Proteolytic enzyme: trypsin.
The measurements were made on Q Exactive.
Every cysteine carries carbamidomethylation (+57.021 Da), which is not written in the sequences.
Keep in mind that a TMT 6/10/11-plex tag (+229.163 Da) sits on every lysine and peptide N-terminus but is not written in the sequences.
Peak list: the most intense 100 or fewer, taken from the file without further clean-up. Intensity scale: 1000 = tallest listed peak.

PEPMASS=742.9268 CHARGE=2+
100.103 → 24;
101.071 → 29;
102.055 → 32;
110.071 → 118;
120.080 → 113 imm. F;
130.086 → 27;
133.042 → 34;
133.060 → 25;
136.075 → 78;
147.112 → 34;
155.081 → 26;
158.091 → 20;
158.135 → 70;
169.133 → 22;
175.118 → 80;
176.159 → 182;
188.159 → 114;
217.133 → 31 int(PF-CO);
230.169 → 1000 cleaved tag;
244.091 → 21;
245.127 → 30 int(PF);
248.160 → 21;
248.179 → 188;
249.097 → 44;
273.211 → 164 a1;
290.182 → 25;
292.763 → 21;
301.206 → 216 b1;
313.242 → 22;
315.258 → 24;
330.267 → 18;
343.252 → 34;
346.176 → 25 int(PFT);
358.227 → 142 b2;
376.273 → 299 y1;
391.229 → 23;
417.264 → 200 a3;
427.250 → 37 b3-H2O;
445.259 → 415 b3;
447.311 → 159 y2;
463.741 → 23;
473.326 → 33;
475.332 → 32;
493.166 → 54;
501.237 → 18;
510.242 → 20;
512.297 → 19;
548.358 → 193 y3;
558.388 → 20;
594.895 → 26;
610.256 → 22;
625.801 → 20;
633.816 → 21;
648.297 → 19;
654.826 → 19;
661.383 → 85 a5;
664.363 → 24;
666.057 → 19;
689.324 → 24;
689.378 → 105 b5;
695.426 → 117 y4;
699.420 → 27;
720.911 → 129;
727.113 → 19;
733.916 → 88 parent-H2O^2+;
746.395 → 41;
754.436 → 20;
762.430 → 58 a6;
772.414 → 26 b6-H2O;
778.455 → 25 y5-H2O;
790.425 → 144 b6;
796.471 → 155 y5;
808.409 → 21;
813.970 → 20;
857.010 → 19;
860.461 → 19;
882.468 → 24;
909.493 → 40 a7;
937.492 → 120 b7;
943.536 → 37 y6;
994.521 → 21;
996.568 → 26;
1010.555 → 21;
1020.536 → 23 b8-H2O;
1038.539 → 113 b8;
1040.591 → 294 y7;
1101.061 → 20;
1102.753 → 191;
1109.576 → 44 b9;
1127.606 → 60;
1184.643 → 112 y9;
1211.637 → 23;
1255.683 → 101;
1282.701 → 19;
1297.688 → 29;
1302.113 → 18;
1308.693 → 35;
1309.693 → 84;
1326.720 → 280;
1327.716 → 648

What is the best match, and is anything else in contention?
AGSPFTFTAK (confidence 99%)